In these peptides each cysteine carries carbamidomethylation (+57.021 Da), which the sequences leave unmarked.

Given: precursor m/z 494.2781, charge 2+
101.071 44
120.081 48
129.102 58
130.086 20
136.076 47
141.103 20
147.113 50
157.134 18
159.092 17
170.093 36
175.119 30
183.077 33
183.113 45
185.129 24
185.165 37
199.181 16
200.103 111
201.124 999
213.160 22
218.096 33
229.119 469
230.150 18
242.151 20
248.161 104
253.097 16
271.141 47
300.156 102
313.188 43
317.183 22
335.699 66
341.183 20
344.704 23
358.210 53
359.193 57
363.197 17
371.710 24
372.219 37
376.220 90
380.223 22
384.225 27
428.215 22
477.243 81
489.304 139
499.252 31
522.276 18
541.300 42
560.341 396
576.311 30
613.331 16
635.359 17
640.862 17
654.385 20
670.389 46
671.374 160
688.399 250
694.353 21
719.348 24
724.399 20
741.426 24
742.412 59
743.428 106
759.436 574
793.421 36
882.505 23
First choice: DLAQALQTK
Confidence: near certain, 99%
PTMs: none
Molecular formula: C42H74N12O15
Calculated mass: 986.5397 Da
Explained intensity: 81%
Backbone bonds with an ion: 7 of 8
Ion assignments: 101.071 Q immonium | 129.102 y1-H2O | 130.086 y1-NH3 | 147.113 y1 | 157.134 internal LA-CO | 185.129 internal LA | 200.103 internal AQ | 201.124 a2 | 229.119 b2 | 230.150 y2-H2O | 242.151 internal LQ | 248.161 y2 | 271.141 internal AQA | 300.156 b3 | 313.188 internal LAQ | 335.699 y6-H2O++ | 344.704 y6++ | 358.210 y3-H2O | 359.193 y3-NH3 | 371.710 y7-NH3++ | 376.220 y3 | 380.223 y7++ | 384.225 internal LAQA | 428.215 b4 | 489.304 y4 | 499.252 b5 | 560.341 y5 | 670.389 y6-H2O | 671.374 y6-NH3 | 688.399 y6 | 741.426 y7-H2O | 742.412 y7-NH3 | 759.436 y7

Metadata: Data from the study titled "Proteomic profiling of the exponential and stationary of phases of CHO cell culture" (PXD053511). organism=Cricetulus griseus. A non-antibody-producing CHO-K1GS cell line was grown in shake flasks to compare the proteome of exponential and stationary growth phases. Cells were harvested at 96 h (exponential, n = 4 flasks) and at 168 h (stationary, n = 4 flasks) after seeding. Conditions of this sample: strain: CHO-K1GS (non-antibody producing); material: cell pellet; medium: CD FortiCHO with 4 mM L-glutamine; treatment: cycloheximide before harvest; dose: 100 µg/ml for 5 min; time: 96 h (exponential phase). The sample was digested using trypsin. These are HCD spectra acquired on Orbitrap Eclipse.